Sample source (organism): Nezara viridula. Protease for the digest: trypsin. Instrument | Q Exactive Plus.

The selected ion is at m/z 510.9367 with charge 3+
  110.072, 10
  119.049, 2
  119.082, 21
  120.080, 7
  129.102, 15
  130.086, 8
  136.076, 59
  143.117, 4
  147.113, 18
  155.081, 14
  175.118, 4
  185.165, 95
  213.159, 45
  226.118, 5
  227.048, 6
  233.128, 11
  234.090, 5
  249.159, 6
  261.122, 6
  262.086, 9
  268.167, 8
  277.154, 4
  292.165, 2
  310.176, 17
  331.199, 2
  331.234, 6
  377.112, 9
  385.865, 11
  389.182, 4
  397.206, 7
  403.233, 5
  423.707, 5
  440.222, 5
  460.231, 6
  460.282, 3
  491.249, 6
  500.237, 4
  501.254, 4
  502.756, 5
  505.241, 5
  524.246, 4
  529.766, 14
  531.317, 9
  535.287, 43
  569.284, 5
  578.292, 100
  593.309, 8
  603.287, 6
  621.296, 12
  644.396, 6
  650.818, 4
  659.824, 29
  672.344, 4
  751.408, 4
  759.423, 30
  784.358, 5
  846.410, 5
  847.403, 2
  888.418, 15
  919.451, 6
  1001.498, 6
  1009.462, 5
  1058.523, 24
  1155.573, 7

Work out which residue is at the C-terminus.
K = lysine.

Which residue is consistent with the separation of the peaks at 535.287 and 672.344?
It works out to 137.057, which fits histidine (H) (residue mass 137.059).

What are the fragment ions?
H immonium 110.072, y1-H2O 129.102, y1-NH3 130.086, Y immonium 136.076, y1 147.113, int PG 155.081, a2 185.165, b2 213.159, int PQ 226.118, int YP-CO 233.128, int IY-CO 249.159, int YP 261.122, int PGL 268.167, int IY 277.154, y2-H2O 292.165, y2 310.176, y10(3+) 385.865, int PQY 389.182, int PGLE 397.206, y8(2+) 501.254, y9(2+) 529.766, y4 535.287, y10-H2O(2+) 569.284, y10(2+) 578.292, int PGLESH 621.296, y11-H2O(2+) 650.818, y11(2+) 659.824, y5 672.344, y7 888.418, y8 1001.498, y9 1058.523, y10 1155.573

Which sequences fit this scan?
* VIYPGLESHPQYK	highly likely, 90%
* VLYPGLESHPQYK	less likely, 10%